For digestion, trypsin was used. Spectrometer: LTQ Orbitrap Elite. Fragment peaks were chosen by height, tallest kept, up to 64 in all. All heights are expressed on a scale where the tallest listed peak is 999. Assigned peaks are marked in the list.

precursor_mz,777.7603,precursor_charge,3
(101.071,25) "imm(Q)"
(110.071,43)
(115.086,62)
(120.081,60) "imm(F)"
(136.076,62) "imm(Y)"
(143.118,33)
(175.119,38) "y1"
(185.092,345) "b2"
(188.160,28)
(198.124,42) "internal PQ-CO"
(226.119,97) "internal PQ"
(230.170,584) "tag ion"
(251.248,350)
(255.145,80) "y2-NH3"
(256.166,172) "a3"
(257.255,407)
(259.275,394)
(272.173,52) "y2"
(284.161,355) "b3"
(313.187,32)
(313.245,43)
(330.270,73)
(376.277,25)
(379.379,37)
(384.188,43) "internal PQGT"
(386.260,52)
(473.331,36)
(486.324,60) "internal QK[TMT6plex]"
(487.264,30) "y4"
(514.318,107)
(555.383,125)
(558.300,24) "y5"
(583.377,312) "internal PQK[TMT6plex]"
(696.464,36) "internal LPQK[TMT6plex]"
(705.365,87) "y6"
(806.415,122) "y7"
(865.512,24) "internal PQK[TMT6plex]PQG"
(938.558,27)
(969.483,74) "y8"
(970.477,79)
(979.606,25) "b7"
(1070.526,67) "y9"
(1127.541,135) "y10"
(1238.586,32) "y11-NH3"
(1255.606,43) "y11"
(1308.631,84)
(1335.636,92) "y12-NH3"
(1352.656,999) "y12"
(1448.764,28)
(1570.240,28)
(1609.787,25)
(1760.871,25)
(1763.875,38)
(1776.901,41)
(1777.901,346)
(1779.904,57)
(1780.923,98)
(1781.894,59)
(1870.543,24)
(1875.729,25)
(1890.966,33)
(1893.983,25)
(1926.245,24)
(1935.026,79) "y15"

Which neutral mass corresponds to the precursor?
Using (m/z − 1.00728) × 3, the mass is 2330.259 Da.

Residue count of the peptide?
Number of residues: 19.

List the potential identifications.
  [Acetyl]-AAVLPQK[TMT6plex]PQGTYTFASQPR, probability 99%

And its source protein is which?
Radial spoke 3 protein (MGAL_10B012158, A0A8B6HJ18), residues 2 to 20.